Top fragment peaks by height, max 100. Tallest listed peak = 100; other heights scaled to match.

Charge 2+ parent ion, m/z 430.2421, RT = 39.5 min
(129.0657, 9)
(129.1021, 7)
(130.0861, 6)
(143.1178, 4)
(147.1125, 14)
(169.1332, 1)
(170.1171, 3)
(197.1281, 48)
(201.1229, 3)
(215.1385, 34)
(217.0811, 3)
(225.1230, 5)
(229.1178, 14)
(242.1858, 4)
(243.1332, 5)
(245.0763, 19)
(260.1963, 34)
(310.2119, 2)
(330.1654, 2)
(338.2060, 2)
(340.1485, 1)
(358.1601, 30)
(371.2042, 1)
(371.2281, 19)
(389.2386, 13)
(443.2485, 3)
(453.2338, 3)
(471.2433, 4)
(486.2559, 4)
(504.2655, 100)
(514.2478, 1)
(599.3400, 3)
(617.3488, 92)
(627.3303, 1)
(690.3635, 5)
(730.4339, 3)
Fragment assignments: y1 147.1125, y2 260.1963, y3 389.2386, y4 504.2655, y5 617.3488, y6 730.4339, b2 243.1332, b4 471.2433, y1-H2O 129.1021, y1-NH3 130.0861, y2-H2O 242.1858, y3-H2O 371.2281, y4-H2O 486.2559, y5-H2O 599.3400, b2-H2O 225.1230, b3-H2O 338.2060, b4-H2O 453.2338, a2 215.1385, a4 443.2485, int(ID-CO) 201.1229, int(DE-CO) 217.0811, int(ID) 229.1178, int(DE) 245.0763, int(IDE-H2O) 340.1485, int(IDE) 358.1601
Likeliest peptide: EIIDELK, probability 99%
Modified residues: none; Formula: C38H66N8O14; Monoisotopic mass: 858.4698 Da; Precursor error: -0.2 ppm; Intensity explained: 85%; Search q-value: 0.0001; Precursor neutral mass: 858.470 Da; Residues whose order the peaks leave open: none

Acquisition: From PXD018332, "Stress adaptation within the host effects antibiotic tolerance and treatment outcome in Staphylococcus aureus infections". The material is from Staphylococcus aureus. Conditions of this sample: extract: insoluble protein fraction, trypsin digest. Proteins were digested with trypsin. The mass spectrometer used for acquisition was Q Exactive.